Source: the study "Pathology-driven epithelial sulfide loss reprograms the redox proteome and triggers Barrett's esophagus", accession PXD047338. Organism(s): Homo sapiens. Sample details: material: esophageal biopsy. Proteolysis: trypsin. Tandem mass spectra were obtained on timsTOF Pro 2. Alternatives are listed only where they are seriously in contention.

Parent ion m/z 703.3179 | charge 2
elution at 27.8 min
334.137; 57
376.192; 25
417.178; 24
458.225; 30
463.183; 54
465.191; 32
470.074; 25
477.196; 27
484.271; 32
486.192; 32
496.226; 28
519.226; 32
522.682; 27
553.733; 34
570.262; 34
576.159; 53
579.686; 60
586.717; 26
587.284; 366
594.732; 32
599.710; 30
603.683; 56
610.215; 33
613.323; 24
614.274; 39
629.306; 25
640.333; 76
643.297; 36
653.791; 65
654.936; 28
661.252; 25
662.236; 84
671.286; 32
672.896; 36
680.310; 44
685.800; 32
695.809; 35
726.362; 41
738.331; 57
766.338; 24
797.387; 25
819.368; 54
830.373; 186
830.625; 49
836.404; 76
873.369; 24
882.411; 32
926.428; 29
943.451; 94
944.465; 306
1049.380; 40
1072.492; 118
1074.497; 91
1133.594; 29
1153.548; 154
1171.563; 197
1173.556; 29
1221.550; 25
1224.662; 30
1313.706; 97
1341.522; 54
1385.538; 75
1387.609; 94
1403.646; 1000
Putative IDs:
1. SM[Oxidation]VELQDPNSNR | confident, 99%
Chemical formula: C55H92N18O23S | Monoisotopic mass: 1404.6303 Da | Precursor error: -6.5 ppm | Backbone bonds with an ion: 6 of 11 | Protein match: Alpha-2-macroglobulin-like protein 1 (A2ML1, A8K2U0) | Protein positions: 156-167 | Organism: Homo sapiens | Measured neutral mass: 1404.621 Da
Ion assignments:
334.137; 57 "b3"
376.192; 25 "y3"
417.178; 24 "?"
458.225; 30 "?"
463.183; 54 "b4"
465.191; 32 "?"
470.074; 25 "?"
477.196; 27 "?"
484.271; 32 "?"
486.192; 32 "?"
496.226; 28 "?"
519.226; 32 "?"
522.682; 27 "?"
553.733; 34 "?"
570.262; 34 "y5-NH3"
576.159; 53 "?"
579.686; 60 "?"
586.717; 26 "?"
587.284; 366 "y5"
594.732; 32 "?"
599.710; 30 "?"
603.683; 56 "?"
610.215; 33 "?"
613.323; 24 "?"
614.274; 39 "?"
629.306; 25 "?"
640.333; 76 "?"
643.297; 36 "?"
653.791; 65 "?"
654.936; 28 "?"
661.252; 25 "?"
662.236; 84 "?"
671.286; 32 "?"
672.896; 36 "?"
680.310; 44 "?"
685.800; 32 "?"
695.809; 35 "?"
726.362; 41 "?"
738.331; 57 "?"
766.338; 24 "?"
797.387; 25 "?"
819.368; 54 "?"
830.373; 186 "y7"
830.625; 49 "?"
836.404; 76 "?"
873.369; 24 "?"
882.411; 32 "?"
926.428; 29 "y8-NH3"
943.451; 94 "y8"
944.465; 306 "?"
1049.380; 40 "?"
1072.492; 118 "y9"
1074.497; 91 "?"
1133.594; 29 "?"
1153.548; 154 "y10-H2O"
1171.563; 197 "y10"
1173.556; 29 "?"
1221.550; 25 "?"
1224.662; 30 "?"
1313.706; 97 "?"
1341.522; 54 "?"
1385.538; 75 "?"
1387.609; 94 "?"
1403.646; 1000 "?"